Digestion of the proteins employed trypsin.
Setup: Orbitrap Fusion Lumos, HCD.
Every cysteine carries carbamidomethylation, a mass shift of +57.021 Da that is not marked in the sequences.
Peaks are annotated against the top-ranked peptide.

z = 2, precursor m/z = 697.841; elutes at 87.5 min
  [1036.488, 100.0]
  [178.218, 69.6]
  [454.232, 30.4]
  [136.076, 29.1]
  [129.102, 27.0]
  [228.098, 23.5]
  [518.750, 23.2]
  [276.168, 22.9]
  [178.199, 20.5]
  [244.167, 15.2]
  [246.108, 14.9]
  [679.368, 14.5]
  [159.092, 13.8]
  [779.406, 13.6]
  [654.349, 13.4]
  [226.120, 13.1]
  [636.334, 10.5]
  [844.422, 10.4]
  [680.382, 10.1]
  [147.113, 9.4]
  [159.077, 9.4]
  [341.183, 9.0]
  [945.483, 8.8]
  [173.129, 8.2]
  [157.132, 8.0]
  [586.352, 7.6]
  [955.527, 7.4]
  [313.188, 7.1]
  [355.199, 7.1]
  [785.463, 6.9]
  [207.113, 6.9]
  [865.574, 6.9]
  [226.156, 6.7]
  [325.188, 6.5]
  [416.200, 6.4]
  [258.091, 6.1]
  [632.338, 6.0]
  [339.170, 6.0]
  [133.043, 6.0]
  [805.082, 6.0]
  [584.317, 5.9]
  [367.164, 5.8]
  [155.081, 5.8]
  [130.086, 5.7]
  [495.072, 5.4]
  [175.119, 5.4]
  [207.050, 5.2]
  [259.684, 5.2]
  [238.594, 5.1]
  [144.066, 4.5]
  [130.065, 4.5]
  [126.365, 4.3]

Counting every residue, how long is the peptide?
Residue count: 13.

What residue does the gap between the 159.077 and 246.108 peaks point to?
The distance between the peaks is 87.031, which fits the residue mass of serine (S), 87.032.

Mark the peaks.
175.119 is y1, 276.168 is y2, 632.338 is y6, 779.406 is y7, 1036.488 is y9, 518.750 is y9^2+, 159.077 is b2, 246.108 is b3, 228.098 is b3-H2O, 341.183 is b4-H2O, 133.043 is imm(C(cam))

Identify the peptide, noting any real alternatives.
SASIPCFLAGDTR
ID confidence: 99%
Other possibilities: nothing close